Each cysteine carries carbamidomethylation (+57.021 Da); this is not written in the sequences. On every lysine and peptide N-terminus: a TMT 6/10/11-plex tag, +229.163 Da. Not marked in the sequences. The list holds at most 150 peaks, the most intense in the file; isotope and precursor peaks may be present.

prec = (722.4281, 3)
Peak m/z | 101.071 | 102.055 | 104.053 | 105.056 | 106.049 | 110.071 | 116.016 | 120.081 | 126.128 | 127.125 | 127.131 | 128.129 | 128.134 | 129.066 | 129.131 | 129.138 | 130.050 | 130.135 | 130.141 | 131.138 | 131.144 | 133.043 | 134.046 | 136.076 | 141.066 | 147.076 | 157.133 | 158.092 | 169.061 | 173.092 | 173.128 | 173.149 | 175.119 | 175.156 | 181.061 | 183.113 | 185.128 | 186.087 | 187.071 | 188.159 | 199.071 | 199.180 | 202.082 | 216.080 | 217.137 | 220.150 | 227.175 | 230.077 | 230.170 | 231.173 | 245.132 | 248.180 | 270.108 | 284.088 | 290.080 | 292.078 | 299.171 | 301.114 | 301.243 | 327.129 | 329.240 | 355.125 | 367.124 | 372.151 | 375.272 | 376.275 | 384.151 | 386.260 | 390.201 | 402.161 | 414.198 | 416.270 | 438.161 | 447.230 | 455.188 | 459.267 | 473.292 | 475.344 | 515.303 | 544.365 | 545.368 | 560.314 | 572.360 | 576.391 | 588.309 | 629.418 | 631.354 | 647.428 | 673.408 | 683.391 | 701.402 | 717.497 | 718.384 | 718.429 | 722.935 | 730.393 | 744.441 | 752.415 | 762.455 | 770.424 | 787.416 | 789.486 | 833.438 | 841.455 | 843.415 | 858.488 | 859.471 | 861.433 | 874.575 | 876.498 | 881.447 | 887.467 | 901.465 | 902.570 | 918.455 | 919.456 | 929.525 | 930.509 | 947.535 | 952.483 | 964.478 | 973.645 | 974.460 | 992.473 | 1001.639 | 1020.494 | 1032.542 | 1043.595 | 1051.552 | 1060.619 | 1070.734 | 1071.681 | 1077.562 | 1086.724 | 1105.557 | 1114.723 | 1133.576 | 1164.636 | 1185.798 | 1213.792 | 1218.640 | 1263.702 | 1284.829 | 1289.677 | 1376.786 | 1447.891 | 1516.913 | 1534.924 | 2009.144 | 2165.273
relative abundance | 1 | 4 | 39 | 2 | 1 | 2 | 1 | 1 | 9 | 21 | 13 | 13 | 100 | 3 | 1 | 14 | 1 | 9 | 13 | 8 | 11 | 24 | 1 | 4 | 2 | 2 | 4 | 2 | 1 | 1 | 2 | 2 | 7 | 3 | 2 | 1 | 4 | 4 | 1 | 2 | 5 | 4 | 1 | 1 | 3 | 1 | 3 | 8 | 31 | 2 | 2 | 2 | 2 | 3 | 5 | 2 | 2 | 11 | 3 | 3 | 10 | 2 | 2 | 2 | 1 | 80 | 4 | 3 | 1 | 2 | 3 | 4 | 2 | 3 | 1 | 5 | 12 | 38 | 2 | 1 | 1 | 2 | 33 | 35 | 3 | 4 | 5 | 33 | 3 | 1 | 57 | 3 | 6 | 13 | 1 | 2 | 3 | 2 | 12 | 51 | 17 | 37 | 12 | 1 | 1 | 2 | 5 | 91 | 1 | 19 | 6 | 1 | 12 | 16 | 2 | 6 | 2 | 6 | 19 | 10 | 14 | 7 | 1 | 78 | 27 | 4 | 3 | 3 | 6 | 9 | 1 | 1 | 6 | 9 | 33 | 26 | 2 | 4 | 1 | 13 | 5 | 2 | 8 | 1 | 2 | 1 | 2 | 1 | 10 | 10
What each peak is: 175.119 is y1, 447.230 is y4, 560.314 is y5, 631.354 is y6, 718.384 is y7, 881.447 is y8, 952.483 is y9, 1051.552 is y10, 1164.636 is y11, 1263.702 is y12, 1376.786 is y13, 789.486 is b3, 902.570 is b4, 1001.639 is b5, 1114.723 is b6, 1213.792 is b7, 1284.829 is b8, 1447.891 is b9, 1534.924 is b10, 158.092 is y1-NH3, 1516.913 is b10-H2O, 874.575 is a4, 973.645 is a5, 1086.724 is a6, 1185.798 is a7, 2165.273 is precursor, 101.071 is Imm-Q, 136.076 is Imm-Y, 230.170 is whole tag, 126.128 is tag reporter, 127.125 is tag reporter, 127.131 is tag reporter, 128.129 is tag reporter, 128.134 is tag reporter, 129.131 is tag reporter, 129.138 is tag reporter, 130.135 is tag reporter, 130.141 is tag reporter, 131.138 is tag reporter, 131.144 is tag reporter, 231.173 is whole tag isotope
Suggested sequence: SKDIVLVAYSALGSQR
Match confidence: 0.99
Close rivals: none in contention
Modified residues: only the fixed ones | Molecular formula: C91[13C]8H167N23[15N]2O28 | Precursor mass error: +0.1 ppm | Matched intensity: 32% | Cleavages seen: 11 of 15 | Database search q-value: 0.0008 | Measured neutral mass: 2164.262 Da

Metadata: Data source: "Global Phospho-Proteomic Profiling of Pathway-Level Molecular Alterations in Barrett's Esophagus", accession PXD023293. Species of origin: Homo sapiens. Sample conditions: material: esophageal biopsy; multiplexed: Barrett's esophagus, paired adjacent normal and non-Barrett's control biopsies. The enzyme used for digestion was trypsin. Note that the instrument was Q Exactive HF-X. Multiply charged fragments may be listed at their singly charged m/z, since the data were charge-deconvoluted.